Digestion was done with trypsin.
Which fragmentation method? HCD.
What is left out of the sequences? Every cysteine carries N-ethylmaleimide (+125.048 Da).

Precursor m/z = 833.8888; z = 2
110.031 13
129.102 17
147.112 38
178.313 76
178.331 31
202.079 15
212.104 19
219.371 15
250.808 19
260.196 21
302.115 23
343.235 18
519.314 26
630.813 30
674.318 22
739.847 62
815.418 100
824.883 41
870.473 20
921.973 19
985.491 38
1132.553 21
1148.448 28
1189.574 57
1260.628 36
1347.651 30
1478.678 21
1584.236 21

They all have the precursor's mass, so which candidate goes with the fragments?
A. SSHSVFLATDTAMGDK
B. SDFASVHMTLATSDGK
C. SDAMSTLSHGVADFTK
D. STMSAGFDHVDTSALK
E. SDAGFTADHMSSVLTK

Best fit: D
Matched b and y ion counts: 1 for A, 1 for B, 1 for C, 14 for D and 2 for E.

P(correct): 99%
Explained peaks: 129.102 = y1-H2O | 147.112 = y1 | 260.196 = y2 | 302.115 = b3-H2O | 519.314 = y5 | 630.813 = y12²⁺ | 674.318 = y13²⁺ | 739.847 = y14²⁺ | 824.883 = prec-H2O²⁺ | 870.473 = y8 | 985.491 = y9 | 1132.553 = y10 | 1148.448 = b11 | 1189.574 = y11 | 1260.628 = y12 | 1347.651 = y13 | 1478.678 = y14